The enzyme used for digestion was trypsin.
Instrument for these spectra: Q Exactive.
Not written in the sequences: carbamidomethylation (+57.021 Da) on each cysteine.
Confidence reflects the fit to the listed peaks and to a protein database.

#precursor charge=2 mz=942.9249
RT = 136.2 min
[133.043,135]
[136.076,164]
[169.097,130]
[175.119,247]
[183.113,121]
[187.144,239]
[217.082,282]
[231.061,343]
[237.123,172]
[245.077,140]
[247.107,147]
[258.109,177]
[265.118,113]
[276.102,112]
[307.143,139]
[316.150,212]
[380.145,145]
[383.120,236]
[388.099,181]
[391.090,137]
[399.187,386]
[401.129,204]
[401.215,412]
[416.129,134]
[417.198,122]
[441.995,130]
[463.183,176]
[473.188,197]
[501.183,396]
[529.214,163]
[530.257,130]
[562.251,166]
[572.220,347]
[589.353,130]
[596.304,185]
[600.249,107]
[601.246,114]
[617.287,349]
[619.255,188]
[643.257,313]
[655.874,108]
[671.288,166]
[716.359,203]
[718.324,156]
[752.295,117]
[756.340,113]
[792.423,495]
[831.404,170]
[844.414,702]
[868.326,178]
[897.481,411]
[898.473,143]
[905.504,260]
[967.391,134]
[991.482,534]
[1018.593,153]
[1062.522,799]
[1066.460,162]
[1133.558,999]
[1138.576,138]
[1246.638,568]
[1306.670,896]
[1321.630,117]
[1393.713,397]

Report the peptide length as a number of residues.
Its length is 17 residues.

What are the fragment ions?
mz,ion
175.119,y1 +R
401.215,y3 +PE
530.257,y4 +E
617.287,y5 +S
716.359,y6 +V
844.414,y8 +GA
991.482,y9 +F
1062.522,y10 +A
1133.558,y11 +A
1246.638,y12 +L
1393.713,y13 +F
231.061,b2 +DD
391.090,b3 +C
752.295,b6 +TFL
316.150,internal VSE
133.043,imm(C(cam))

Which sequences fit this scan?
1. DDCTFLAAFGAVSEPER [0.99]

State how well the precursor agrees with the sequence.
We calculate m/z 942.9253, so the error is -0.4 ppm.